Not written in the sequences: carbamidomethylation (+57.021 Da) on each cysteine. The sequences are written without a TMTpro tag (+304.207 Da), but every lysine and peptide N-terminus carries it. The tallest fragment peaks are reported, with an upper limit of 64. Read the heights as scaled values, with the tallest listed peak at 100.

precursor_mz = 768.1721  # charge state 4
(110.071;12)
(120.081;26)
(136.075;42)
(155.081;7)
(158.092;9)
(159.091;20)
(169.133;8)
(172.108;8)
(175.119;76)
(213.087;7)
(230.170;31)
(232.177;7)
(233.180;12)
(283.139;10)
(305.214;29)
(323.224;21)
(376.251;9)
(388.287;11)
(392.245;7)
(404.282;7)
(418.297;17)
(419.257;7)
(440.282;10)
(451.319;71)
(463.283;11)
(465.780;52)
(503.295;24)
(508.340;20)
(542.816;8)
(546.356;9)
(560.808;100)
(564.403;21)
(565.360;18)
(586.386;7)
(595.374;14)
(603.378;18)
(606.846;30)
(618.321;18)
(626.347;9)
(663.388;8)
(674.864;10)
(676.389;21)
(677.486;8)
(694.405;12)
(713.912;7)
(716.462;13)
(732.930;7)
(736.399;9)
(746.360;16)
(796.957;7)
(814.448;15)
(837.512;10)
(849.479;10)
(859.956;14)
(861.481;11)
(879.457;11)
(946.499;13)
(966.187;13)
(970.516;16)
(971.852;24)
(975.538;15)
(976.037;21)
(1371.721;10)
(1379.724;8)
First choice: LQEKEDLQELN(deam)DRLAVYIDR 0.99
Molecular formula: C122[13C]14H223N31[15N]4O44; Precursor mass error: -1.5 ppm; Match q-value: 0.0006; From protein: Prelamin-A/C (LMNA, P02545); Position in protein: 29-48; Organism: Homo sapiens; Measured neutral mass: 3068.659 Da; Order not fixed by the main ion series: E3-D6, A15-D19
What each peak is: 560.808 y9++, 175.119 y1+, 136.075 imm Y, 305.214 tag ion, 503.295 y8++, 976.037 b11++ isotope, 676.389 b6++, 618.321 y10++, 418.297 b1+, 975.538 b11++, 859.956 y14++, 861.481 b9++, 674.864 y11++, 849.479 y7+, 546.356 b2+, 736.399 y6+, 158.092 y1-NH3+, 796.957 b8++, 732.930 b7++

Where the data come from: The sample is from Homo sapiens. The protease here was trypsin. Spectra from Orbitrap Exploris 480, fragmentation method HCD.